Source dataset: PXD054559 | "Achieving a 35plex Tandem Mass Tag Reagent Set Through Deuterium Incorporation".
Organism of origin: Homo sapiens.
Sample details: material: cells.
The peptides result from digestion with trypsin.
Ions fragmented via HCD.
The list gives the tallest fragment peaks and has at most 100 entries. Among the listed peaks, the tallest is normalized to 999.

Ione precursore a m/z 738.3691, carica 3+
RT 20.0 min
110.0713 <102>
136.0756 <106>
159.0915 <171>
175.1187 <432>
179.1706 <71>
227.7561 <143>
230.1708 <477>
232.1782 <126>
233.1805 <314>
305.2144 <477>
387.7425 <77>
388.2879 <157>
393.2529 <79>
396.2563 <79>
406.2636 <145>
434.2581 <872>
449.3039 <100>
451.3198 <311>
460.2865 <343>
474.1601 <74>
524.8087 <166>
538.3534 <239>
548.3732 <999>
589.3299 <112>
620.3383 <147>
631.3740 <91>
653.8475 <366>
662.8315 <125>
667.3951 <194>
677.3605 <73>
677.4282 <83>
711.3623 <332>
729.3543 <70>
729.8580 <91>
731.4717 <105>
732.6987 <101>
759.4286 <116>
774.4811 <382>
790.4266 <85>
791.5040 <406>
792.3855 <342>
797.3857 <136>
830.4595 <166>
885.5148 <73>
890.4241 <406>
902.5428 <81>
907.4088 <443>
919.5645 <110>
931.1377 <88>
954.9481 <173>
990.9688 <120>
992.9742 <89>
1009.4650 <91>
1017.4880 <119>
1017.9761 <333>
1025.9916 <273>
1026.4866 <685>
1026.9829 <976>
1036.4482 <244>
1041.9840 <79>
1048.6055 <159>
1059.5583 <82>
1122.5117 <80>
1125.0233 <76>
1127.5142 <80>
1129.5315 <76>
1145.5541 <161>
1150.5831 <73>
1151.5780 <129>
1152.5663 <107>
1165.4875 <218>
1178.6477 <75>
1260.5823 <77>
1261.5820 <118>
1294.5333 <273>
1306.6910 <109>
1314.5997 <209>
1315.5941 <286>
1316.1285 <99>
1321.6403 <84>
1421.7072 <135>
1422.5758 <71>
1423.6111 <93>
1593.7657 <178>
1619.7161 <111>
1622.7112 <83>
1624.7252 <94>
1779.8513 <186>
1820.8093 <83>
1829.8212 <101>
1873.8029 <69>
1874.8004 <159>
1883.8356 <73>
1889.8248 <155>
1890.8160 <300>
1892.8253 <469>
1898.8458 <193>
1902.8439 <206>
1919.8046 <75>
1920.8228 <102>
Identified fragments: 159.09 W immonium, 175.12 y1, 305.21 intact tag, 387.74 y4-NH3 2+, 396.26 y4 2+, 406.26 a1, 434.26 b1, 460.29 y5 2+, 474.16 int WGDD, 524.81 y6 2+, 589.33 y7 2+, 620.34 b2, 653.85 y8 2+, 677.36 b3, 677.43 y3-NH3, 711.36 y9 2+, 732.70 precursor-NH3 3+, 774.48 y4-NH3, 791.50 y4, 792.39 b4, 797.39 y11 2+, 890.42 y12 2+, 902.54 y5-NH3, 907.41 b5, 919.56 y5, 1036.45 b6, 1048.61 y6, 1165.49 b7, 1294.53 b8, 1306.69 y8, 1421.71 y9, 1422.58 b9, 1593.77 y11, 1779.85 y12
Leading candidate: [TMTpro]-EWGDDEEEQPSK[TMTpro]R (very strong, 99%)
Modifications: a TMTpro tag on the N-terminus and a TMTpro tag on K12
Theoretical neutral mass: 2212.0893 Da
Precursor error: -1.7 ppm
Intensity explained: 41%
Bond coverage: 10 of 12
Protein: Spliceosome associated factor 3, U4/U6 recycling protein (SART3, Q15020)
Species: Homo sapiens
Measured neutral mass: 2212.085 Da
Order not fixed by the main ion series: P10-K12